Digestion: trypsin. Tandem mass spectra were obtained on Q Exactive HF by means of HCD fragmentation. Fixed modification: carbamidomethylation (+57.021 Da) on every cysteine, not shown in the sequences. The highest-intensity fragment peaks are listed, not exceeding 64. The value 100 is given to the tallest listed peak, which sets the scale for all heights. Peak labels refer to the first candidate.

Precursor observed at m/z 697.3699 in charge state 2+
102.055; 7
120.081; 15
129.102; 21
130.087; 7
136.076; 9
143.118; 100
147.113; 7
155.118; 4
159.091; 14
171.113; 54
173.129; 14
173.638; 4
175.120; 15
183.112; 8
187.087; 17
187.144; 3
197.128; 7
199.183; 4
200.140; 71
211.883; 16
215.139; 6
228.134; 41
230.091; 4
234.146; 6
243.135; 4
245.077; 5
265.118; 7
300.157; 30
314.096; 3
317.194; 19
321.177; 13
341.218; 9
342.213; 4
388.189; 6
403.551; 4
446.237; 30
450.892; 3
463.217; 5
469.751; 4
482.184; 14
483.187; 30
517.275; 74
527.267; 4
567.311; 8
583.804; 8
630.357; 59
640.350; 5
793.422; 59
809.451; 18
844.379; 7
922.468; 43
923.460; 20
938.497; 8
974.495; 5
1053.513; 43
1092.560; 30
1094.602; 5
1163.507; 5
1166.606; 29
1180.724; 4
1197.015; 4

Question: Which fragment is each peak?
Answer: 147.11 (y1 +K), 234.15 (y2 +S), 321.18 (y3 +S), 567.31 (y5 +FV), 809.45 (y8 +GGK), 938.50 (y9 +E), 469.75 (y9^2), 1053.51 (y10 +D), 527.27 (y10^2), 1166.61 (y11 +L), 583.80 (y11^2), 640.35 (y12^2 +L), 228.13 (b2 +NL), 341.22 (b3 +L), 974.50 (b9), 129.10 (y1-H2O), 130.09 (y1-NH3), 200.14 (a2), 102.06 (E immonium), 120.08 (F immonium)

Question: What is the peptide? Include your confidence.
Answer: NLLDEGGKFVSSK, 0.99

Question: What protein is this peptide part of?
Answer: Cellobiose-phosphate degrading protein (CD630_30880, Q184S6), residues 77 to 89.